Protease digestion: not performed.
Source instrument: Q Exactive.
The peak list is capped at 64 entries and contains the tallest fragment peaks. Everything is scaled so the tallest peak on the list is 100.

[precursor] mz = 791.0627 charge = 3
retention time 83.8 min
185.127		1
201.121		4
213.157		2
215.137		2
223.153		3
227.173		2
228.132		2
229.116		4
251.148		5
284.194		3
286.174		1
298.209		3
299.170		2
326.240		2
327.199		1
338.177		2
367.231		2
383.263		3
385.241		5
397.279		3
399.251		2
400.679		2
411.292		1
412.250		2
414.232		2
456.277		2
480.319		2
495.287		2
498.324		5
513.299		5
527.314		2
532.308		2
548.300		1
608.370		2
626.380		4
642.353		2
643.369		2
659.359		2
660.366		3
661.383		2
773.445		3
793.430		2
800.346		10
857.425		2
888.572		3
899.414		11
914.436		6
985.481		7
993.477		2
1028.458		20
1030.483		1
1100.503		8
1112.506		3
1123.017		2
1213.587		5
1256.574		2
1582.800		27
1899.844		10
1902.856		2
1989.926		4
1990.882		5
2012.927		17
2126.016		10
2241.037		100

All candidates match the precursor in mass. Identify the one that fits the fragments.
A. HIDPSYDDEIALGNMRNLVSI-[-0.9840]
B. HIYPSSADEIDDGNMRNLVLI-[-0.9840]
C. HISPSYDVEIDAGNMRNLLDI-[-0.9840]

C - HISPSYDVEIDAGNMRNLLDI-[-0.9840]. The matched b and y ions number 3 for A, 2 for B and 11 for C.

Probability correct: 0.99
Peaks accounted for:
- int(IS), 201.121
- a2, 223.153
- int(LL), 227.173
- y2-H2O, 228.132
- int(VE), 229.116
- b2, 251.148
- b3, 338.177
- b7²⁺, 400.679
- b7, 800.346
- b8, 899.414
- b9, 1028.458
- b20-NH3²⁺, 1112.506
- y11-NH3, 1213.587
- b11, 1256.574
- b17, 1899.844
- b18, 2012.927
- b19, 2126.016
- b20, 2241.037